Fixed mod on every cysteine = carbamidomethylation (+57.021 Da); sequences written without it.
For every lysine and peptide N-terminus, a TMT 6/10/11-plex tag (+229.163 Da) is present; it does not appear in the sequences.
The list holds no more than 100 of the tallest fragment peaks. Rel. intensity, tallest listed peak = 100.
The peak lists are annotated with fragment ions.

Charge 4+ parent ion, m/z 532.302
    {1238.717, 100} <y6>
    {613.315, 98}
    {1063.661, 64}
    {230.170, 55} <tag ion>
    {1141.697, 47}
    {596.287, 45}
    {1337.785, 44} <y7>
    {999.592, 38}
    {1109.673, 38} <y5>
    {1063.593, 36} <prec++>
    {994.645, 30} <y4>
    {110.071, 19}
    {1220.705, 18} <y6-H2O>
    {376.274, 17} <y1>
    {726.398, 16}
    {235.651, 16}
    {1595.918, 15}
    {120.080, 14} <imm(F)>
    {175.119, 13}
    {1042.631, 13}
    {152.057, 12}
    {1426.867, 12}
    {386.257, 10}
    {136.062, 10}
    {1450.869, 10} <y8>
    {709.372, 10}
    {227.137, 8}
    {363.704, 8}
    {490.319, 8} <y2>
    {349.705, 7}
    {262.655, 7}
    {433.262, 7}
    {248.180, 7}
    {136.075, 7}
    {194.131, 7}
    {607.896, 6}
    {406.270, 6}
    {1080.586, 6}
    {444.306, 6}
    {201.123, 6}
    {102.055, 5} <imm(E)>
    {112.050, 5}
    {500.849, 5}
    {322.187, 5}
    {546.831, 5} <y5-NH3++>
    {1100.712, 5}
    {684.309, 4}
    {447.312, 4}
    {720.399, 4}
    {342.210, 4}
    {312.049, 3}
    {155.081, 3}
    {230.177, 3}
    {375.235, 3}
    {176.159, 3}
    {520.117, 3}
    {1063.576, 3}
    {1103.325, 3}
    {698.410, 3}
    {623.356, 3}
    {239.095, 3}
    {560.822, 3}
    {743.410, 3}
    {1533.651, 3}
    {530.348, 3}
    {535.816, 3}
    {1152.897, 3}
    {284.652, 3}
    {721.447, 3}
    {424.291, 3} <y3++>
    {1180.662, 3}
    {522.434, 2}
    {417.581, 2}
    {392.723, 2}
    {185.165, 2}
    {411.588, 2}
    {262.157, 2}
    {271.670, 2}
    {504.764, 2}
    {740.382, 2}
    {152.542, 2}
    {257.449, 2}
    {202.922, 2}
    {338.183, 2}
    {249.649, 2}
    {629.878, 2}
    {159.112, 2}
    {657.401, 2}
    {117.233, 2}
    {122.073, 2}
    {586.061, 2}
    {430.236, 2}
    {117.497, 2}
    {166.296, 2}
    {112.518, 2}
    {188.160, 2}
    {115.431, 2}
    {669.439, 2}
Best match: NM[Oxidation]QGLVEDFKNK, probability 99%
Matched intensity: 36%; Cleavages seen: 8 of 11; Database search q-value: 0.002; Species: Homo sapiens; Measured neutral mass: 2125.179 Da; Peptide ends: one end was not made by the enzyme

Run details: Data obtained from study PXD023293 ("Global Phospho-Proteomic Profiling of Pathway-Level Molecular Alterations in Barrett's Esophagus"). The biological source of the sample is Homo sapiens. Sample details: material: esophageal biopsy; multiplexed: Barrett's esophagus, paired adjacent normal and non-Barrett's control biopsies. The enzyme used for digestion was trypsin. Note that the instrument was Q Exactive HF-X. Where isotope peaks gave a fragment's charge, it was converted to its singly charged m/z.